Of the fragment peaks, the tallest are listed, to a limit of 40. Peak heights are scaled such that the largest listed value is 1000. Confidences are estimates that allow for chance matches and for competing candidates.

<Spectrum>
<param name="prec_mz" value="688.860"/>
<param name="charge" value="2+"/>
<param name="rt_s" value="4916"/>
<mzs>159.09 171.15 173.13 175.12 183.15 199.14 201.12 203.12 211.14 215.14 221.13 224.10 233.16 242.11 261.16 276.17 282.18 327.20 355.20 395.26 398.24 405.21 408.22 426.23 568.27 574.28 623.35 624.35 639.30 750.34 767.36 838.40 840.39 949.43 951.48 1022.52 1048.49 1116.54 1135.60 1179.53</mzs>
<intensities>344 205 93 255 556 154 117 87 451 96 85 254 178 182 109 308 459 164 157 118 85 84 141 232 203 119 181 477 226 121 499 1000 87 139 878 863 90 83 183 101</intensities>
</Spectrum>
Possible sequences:
1. GSPLALAQAYETR (0.99)
Elemental formula: C60H97N17O20
Theoretical neutral mass: 1375.7096 Da
Share of listed intensity explained: 73%
Cleavages seen: 10 of 12
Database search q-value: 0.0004
Order not fixed by the main ion series: G1-P3
Peak assignments:
y1: 175.12
y2: 276.17
y3: 405.21
y4: 568.27
y5: 639.30
y6: 767.36
y7: 838.40
y8: 951.48
y9: 1022.52
y10: 1135.60
b3: 242.11
b4: 355.20
b5: 426.23
y6-NH3: 750.34
b3-H2O: 224.10
b5-H2O: 408.22
a4: 327.20
a5: 398.24
internal-PL-CO: 183.15
internal-PL: 211.14
internal-PLA: 282.18
internal-PLAL: 395.26

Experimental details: Digestion protease: trypsin. The mass spectrometer was Q Exactive.